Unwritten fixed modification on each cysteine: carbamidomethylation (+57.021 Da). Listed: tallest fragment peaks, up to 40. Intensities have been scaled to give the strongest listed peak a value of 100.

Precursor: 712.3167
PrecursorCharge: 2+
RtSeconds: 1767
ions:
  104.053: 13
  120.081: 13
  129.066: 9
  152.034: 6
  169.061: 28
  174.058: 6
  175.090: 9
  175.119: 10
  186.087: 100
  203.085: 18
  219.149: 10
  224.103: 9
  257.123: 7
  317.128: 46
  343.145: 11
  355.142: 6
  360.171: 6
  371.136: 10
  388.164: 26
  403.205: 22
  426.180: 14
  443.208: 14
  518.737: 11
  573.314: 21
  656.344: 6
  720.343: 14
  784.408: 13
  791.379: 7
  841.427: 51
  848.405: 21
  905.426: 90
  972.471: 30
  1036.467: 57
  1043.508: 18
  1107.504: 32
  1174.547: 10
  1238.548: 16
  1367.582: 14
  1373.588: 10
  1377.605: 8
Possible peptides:
1. GQMAMGGAM[Oxidation]GINNR [0.99]
Modifications: oxidation on M9; Elemental formula: C54H94N20O19S3; Theoretical neutral mass: 1422.6166 Da; Mass error: +1.6 ppm; Backbone bonds with an ion: 10 of 13; Protein: Non-POU domain-containing octamer-binding protein (NONO, Q15233); Organism: Homo sapiens; Neutral mass: 1422.619 Da; Order taken from the database: G1-Q2, G10-I11
Fragment matches: 175.119 (y1) | 403.205 (y3) | 573.314 (y5) | 720.343 (y6) | 791.379 (y7) | 848.405 (y8) | 905.426 (y9) | 1036.467 (y10) | 518.737 (y10++) | 1107.504 (y11) | 1238.548 (y12) | 186.087 (b2) | 317.128 (b3) | 388.164 (b4) | 656.344 (y6-CH4SO) | 784.408 (y8-CH4SO) | 841.427 (y9-CH4SO) | 972.471 (y10-CH4SO) | 1043.508 (y11-CH4SO) | 1174.547 (y12-CH4SO) | 169.061 (b2-NH3) | 371.136 (b4-NH3) | 360.171 (a4) | 129.066 (int GA) | 175.090 (int MA-CO) | 203.085 (int MA) | 104.053 (imm(M))

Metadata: Organism: Homo sapiens. Recorded for this sample: extract: whole proteome; method: triplex SILAC (light/medium/heavy), basic reversed-phase fractionation, Q Exactive; silac mix: light DMSO, medium lenalidomide 1 uM, heavy lenalidomide 10 uM; fraction: 03. Fragmentation = HCD.